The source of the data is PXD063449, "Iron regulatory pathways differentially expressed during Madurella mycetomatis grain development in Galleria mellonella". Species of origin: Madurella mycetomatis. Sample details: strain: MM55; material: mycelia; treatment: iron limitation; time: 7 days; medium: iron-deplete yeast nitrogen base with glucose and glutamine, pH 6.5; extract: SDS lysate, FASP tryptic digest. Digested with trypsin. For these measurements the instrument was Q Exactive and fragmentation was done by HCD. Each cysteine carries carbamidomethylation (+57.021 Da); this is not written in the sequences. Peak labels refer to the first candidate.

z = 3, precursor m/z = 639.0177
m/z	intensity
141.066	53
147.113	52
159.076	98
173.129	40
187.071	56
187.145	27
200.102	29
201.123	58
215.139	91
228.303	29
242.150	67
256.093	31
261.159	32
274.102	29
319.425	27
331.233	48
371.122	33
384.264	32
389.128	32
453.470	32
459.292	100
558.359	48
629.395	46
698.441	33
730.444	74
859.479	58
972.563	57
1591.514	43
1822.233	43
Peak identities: 147.113: y1; 331.233: y3; 459.292: y5; 558.359: y6; 629.395: y7; 730.444: y8; 859.479: y9; 972.563: y10; 187.071: b2; 274.102: b3; 389.128: b4; 256.093: b3-H2O; 371.122: b4-H2O; 159.076: a2; 173.129: internal IS-CO; 200.102: internal GAA; 201.123: internal IS; 242.150: internal LQ
Top hit: GESDISILQLETAVGAAIK
Probability correct: 0.99
Alternative assignments: none close
Modifications: none
Elemental formula: C83H143N21O30
Monoisotopic mass: 1914.0310 Da
Bonds covered: 11 of 18
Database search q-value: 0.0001
Protein: UTP--glucose-1-phosphate uridylyltransferase (MMYC01_210161, A0A175VPZ3)